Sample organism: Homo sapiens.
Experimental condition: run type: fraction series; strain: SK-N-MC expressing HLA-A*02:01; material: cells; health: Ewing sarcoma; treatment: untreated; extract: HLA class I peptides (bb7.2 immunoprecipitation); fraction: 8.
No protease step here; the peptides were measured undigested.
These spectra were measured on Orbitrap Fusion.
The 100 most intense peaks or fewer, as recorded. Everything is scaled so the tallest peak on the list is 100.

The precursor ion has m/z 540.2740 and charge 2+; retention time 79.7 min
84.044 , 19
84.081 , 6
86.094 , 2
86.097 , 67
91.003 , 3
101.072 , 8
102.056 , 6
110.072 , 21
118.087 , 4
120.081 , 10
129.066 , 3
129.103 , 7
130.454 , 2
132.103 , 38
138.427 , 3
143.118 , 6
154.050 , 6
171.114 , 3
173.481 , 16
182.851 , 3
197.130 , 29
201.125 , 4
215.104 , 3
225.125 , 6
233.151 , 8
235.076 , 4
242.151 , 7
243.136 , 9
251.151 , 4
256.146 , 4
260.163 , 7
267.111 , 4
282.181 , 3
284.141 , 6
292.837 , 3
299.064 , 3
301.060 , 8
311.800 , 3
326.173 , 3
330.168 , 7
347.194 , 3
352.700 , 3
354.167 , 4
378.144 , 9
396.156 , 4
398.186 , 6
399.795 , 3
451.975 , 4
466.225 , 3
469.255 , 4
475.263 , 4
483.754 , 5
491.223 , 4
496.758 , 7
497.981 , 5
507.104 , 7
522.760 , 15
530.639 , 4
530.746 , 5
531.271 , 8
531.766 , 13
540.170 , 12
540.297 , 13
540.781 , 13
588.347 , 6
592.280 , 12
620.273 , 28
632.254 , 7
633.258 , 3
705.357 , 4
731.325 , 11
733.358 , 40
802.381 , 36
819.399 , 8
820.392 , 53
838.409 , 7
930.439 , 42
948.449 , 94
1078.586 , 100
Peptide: [Gln->pyro-Glu]-QLEEHLSQL (prob. 99%)
Calculated monoisotopic mass: 1078.5295 Da
Mass error: +3.7 ppm
Share of listed intensity explained: 62%
From protein: Nuclear mitotic apparatus protein 1 (NUMA1, Q14980)
Position in protein: 389-397
Residues the ladder does not order: Q1-L2, E4-H5
Annotation:
948.449: b8
86.097: immonium L/I
820.392: b7
930.439: b8-H2O
733.358: b6
132.103: y1
802.381: b7-H2O
197.130: a2
620.273: b5
110.072: immonium H
84.044: a1
531.766: precursor-NH3^2
592.280: a5
378.144: internal EEH-H2O
243.136: y2-NH3
531.271: precursor-H2O^2
101.072: immonium Q
260.163: y2
330.168: y3-NH3
838.409: y7-NH3
242.151: y2-H2O
102.056: immonium E
225.125: b2
396.156: internal EEH
705.357: a6
251.151: internal HL
201.125: internal LS
267.111: internal EH
354.167: b3
347.194: y3
326.173: a3